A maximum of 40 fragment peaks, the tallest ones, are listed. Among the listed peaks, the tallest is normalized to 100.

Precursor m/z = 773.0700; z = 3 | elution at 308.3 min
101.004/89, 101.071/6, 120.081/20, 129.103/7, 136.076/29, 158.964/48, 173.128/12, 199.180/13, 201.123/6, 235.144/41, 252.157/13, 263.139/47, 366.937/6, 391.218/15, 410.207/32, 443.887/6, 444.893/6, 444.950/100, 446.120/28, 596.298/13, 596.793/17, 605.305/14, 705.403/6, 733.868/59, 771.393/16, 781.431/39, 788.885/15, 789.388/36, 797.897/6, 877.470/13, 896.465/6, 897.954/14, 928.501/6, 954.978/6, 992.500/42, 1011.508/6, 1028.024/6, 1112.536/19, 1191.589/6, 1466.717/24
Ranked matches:
1) VYFLTVQPASVTDDPSALHTR | fairly confident, 90%
Modifications: none
From protein: Macrophage-stimulating protein receptor (MST1R, Q04912)
Location: 259-279
Protein's organism: Homo sapiens
Assigned peaks:
781.431  y7
391.218  y7(2+)
896.465  y8 +D
1112.536  y10 +TD
1466.717  y14
733.868  y14(2+)
797.897  y15(2+) +Q
897.954  y17(2+) +TV
1028.024  y19(2+) +FL
263.139  b2 +VY
410.207  b3 +F
788.885  y15-18(2+)
789.388  y15-17(2+)
705.403  b6-18
235.144  a2
173.128  internal TV-28
201.123  internal TV
101.071  Q immonium
120.081  F immonium
136.076  Y immonium

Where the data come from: The sample material stems from Homo sapiens. Conditions of this sample: extract: multidrug inhibitor bead kinase enrichment; method: 2 m monolithic silica-C18 column, Q Exactive. Fragmentation type: HCD.